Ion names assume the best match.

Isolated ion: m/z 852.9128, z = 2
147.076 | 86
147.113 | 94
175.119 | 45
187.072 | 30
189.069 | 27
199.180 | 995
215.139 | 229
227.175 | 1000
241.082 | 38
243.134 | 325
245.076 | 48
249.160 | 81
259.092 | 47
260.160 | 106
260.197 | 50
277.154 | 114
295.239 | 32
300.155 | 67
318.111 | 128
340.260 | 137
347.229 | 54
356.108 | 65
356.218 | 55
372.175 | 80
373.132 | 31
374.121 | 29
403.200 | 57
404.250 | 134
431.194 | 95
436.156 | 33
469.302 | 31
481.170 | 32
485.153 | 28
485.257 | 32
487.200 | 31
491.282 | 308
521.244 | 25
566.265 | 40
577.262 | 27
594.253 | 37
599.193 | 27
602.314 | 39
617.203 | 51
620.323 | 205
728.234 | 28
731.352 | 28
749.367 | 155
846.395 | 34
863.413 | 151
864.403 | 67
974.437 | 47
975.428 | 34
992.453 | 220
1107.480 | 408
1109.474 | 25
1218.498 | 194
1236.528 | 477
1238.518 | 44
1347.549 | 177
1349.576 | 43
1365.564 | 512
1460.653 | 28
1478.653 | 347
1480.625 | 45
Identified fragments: 147.11 is y1 +K, 260.20 is y2 +I, 347.23 is y3 +S, 404.25 is y4 +G, 491.28 is y5 +S, 620.32 is y6 +E, 749.37 is y7 +E, 863.41 is y8 +N, 992.45 is y9 +E, 1107.48 is y10 +D, 1236.53 is y11 +E, 1365.56 is y12 +E, 1478.65 is y13 +L, 227.18 is b2 +LL, 340.26 is b3 +L, 469.30 is b4 +E, 602.31 is y6-H2O, 731.35 is y7-H2O, 974.44 is y9-H2O, 975.43 is y9-NH3, 1347.55 is y12-H2O, 199.18 is a2, 215.14 is int(LE-CO), 241.08 is int(EE-H2O), 243.13 is int(LE), 245.08 is int(ED), 259.09 is int(EE), 356.11 is int(EED-H2O), 356.22 is int(LLE), 372.18 is int(LEE), 374.12 is int(EED), 485.26 is int(LLEE), 487.20 is int(LEED)
Putative peptide: LLLEEDENEESGSIK, 99%
Formula: C71H117N17O31; Error: +0.5 ppm; Explained intensity: 79%; Protein: DnaJ homolog subfamily C member 13 (DNAJC13, O75165); Species: Homo sapiens; Neutral mass: 1703.811 Da; Residues whose order the peaks leave open: none

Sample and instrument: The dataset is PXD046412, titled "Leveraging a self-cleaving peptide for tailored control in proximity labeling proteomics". The origin of the sample is Homo sapiens. Recorded for this sample: material: cells; extract: streptavidin pull-down of biotinylated proteins. Proteolysis: trypsin. The instrument was Q Exactive HF. The peak lists were processed by MaxQuant, which moves fragments of known charge to their 1+ m/z.